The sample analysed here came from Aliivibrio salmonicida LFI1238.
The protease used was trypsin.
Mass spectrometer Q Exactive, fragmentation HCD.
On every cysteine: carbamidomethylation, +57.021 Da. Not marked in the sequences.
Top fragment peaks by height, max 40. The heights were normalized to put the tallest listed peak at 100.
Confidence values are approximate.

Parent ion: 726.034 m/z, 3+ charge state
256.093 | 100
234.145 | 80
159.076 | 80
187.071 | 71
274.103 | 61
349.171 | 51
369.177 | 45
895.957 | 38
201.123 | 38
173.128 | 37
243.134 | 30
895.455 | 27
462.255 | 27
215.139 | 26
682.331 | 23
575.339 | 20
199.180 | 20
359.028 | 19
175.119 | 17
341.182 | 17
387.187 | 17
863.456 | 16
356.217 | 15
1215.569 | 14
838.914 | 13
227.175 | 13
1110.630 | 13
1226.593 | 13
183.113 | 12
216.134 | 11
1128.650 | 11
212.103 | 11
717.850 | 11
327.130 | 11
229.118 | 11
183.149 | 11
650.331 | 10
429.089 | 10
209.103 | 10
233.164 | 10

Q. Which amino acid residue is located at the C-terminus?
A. Lysine, K.

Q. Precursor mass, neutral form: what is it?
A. By the relation M = (m/z − 1.00728) × 3, M is 2175.080 Da.

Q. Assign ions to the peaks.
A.
234.145: y2 +SK
349.171: y3 +D
462.255: y4 +I
575.339: y5 +I
682.331: y11²⁺
717.850: y12²⁺ +A
838.914: y14²⁺ +EL
895.455: y15²⁺ +I
187.071: b2 +DA
274.103: b3 +S
387.187: b4 +L
216.134: y2-H2O
650.331: y11-CH4SO²⁺
863.456: y15-CH4SO²⁺
256.093: b3-H2O
369.177: b4-H2O
159.076: a2
173.128: SL-CO internal
183.113: SL-H2O internal
199.180: LI-CO internal
201.123: SL internal
209.103: AH internal
215.139: IE-CO internal
227.175: LI internal
229.118: LD internal
243.134: IE internal
356.217: LIE internal
895.957: y15²⁺ isotope

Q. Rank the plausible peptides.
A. DASLIELAHEM(+15.99)FLDIIDSK
Probability correct: 99%

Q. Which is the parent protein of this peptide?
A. HTH-type transcriptional regulator, TetR family (VSAL_I1527, B6ELA9), residues 167 to 185.